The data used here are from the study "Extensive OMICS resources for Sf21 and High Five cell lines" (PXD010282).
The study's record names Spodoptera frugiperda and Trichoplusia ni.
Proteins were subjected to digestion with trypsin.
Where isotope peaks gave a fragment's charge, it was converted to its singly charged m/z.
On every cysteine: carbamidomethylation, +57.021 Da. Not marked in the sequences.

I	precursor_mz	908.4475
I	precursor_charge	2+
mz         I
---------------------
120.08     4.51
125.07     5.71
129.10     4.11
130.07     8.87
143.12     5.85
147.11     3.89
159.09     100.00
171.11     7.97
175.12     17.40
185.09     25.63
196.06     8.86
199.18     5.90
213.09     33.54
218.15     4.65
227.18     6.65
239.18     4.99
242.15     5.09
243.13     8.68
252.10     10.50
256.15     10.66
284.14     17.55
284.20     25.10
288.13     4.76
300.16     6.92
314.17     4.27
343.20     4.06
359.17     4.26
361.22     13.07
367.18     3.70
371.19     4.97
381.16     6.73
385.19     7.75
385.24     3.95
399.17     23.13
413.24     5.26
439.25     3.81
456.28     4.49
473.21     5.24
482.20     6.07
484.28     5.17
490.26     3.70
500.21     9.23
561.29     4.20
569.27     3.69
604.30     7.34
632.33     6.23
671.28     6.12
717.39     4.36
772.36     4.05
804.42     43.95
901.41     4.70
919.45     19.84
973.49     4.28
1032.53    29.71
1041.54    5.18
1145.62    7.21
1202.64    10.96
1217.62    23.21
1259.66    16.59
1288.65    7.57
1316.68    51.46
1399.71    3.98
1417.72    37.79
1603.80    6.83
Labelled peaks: 175.12 = y1 +R | 361.22 = y3 +SV | 490.26 = y4 +E | 604.30 = y5 +N | 717.39 = y6 +L | 804.42 = y7 +S | 919.45 = y8 +D | 1032.53 = y9 +L | 1145.62 = y10 +I | 1202.64 = y11 +G | 1259.66 = y12 +G | 1316.68 = y13 +G | 1417.72 = y14 +T | 1603.80 = y15 +W | 213.09 = b2 +DP | 399.17 = b3 +W | 500.21 = b4 +T | 671.28 = b7 +GGG | 1399.71 = y14-H2O | 381.16 = b3-H2O | 482.20 = b4-H2O | 185.09 = a2 | 143.12 = internal GI-CO | 171.11 = internal GI | 199.18 = internal IL-CO | 227.18 = internal IL | 256.15 = internal PW-CO | 284.14 = internal PW | 284.20 = internal GIL | 288.13 = internal WT | 367.18 = internal PWT-H2O | 385.19 = internal PWT | 159.09 = immonium W
Peptide: DPWTGGGILDSLNESVR
Match confidence: firm, 99%
Also possible: -
Mods: none | Calculated monoisotopic mass: 1814.8799 Da | Share of listed intensity explained: 76% | Bonds covered: 14 of 16 | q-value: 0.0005 | Measured neutral mass: 1814.880 Da